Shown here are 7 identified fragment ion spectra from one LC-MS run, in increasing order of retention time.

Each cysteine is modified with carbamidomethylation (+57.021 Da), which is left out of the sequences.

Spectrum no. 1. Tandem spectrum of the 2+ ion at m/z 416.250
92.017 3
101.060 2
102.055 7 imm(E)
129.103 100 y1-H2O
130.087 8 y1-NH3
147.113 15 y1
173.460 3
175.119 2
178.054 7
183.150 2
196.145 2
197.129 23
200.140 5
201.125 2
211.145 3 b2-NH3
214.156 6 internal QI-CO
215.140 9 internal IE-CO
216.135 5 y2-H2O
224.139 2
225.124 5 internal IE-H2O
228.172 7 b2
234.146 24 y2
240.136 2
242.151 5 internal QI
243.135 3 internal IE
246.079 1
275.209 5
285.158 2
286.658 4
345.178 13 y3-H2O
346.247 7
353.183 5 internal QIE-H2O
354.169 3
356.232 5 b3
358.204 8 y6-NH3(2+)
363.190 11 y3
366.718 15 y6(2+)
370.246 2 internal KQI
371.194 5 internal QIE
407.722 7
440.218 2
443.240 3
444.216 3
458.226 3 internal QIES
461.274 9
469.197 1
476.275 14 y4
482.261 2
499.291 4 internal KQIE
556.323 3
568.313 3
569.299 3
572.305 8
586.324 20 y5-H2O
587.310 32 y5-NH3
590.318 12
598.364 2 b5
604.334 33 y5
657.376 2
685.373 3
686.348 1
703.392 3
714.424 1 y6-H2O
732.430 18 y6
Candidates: {"VKQIESK": 0.90}
PTMs: none; Chemical formula: C36H66N10O12; Intensity explained: 73%; Residues the ladder does not order: none

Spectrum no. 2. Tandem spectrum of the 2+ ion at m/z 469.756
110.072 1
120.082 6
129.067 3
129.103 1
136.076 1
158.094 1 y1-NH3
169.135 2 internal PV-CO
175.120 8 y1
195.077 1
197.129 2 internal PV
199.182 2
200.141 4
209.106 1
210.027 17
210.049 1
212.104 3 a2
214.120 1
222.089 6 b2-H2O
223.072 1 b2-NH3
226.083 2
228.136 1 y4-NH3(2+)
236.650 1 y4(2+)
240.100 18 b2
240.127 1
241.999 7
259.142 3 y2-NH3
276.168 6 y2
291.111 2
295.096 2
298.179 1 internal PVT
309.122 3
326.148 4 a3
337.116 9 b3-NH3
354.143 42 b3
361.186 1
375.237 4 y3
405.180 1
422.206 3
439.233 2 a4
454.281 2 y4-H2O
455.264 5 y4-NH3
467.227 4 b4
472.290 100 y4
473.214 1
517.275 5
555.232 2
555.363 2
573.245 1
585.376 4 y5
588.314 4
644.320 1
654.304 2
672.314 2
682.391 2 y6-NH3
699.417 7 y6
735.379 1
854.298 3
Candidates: {"[Gln->pyro-Glu]-QQNLPVTR": 0.99}
PTMs: cyclisation to pyroglutamate on the N-terminus; Chemical formula: C40H67N13O13; Intensity explained: 74%; Protein match: Sec1 family domain-containing protein 1 (SCFD1, Q8WVM8); Residues the ladder does not order: Q1-Q2

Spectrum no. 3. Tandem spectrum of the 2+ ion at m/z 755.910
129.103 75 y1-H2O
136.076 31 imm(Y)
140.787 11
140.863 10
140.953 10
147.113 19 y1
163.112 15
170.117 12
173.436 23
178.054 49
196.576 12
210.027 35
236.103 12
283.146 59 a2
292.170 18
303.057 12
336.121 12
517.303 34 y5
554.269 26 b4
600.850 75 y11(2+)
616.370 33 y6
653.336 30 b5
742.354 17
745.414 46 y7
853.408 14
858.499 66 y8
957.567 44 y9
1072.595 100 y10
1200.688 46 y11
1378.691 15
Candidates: {"FYKDVLEVGELAK": 0.99}
PTMs: none; Chemical formula: C71H111N15O21; Intensity explained: 71%; Protein match: N-alpha-acetyltransferase 50 (NAA50, Q9GZZ1); Residues the ladder does not order: F1-Y2, G9-A12

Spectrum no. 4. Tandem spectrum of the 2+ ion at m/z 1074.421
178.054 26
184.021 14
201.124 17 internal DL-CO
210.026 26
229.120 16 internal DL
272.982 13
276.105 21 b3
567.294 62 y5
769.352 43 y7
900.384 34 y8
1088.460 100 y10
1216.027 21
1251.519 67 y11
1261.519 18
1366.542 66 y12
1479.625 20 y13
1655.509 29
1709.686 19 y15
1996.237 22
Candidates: {"SMGYDDLDYGMMSDYGTAR": 0.99}
PTMs: none; Chemical formula: C89H130N22O34S3; Intensity explained: 73%; Protein match: Catenin delta-1 (CTNND1, O60716); Residues the ladder does not order: S1-G3, G10-M11, S13-D14, Y15-R19

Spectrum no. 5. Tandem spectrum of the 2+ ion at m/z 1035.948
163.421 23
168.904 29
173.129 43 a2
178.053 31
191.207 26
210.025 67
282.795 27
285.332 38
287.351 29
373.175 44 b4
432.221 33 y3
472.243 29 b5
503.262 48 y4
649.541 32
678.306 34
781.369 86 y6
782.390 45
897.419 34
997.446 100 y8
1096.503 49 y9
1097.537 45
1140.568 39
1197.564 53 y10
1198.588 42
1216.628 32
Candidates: {"SLGDVDDGDTVTDFMAQER": 0.90}
PTMs: none; Chemical formula: C84H131N23O36S; Intensity explained: 46%; Protein match: Ribosome-releasing factor 2, mitochondrial (GFM2, Q969S9); Residues the ladder does not order: S1-D4, D6-D9, T12-D13, F14-M15, Q17-R19

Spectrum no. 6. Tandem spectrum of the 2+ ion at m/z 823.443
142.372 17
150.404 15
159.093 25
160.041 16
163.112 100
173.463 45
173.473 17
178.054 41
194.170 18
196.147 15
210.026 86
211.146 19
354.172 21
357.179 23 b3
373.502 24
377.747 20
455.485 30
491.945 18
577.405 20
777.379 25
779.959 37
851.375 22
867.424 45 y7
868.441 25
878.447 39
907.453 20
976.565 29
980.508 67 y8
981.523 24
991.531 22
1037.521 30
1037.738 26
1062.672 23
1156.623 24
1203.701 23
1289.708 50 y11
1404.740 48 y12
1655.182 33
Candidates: {"LQDPLVLFESESLR": 0.90}
PTMs: none; Chemical formula: C74H120N18O24; Intensity explained: 20%; Protein match: BLOC-2 complex member HPS5 (HPS5, Q9UPZ3); Residues the ladder does not order: L1-Q2, P4-V6, F8-R14

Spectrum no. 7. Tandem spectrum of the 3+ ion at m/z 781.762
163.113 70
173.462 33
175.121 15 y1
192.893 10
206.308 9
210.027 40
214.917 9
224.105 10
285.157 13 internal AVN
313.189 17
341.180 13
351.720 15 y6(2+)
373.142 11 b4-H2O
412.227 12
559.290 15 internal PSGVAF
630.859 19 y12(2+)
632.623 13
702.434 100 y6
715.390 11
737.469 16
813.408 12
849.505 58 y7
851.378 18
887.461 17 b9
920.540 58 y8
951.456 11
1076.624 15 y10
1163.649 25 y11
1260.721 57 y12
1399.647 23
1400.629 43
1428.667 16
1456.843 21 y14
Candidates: {"DTSSVAVNLPVPSGVAFPAVFLR": 0.90}
PTMs: none; Chemical formula: C108H171N27O31; Intensity explained: 53%; Protein match: RNA polymerase II-associated protein 1 (RPAP1, Q9BWH6); Residues the ladder does not order: D1-L9, P10-V11, G14-V15, P18-L22

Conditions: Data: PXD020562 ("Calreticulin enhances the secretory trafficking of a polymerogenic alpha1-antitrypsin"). Sample species: Homo sapiens. Conditions of this sample: strain: Huh7.5; material: hepatoma cells; treatment: transfected with eYFP-ATZ; extract: GFP-Trap pull-down of eYFP-ATZ. Cleaved with trypsin. Which fragmentation method? HCD.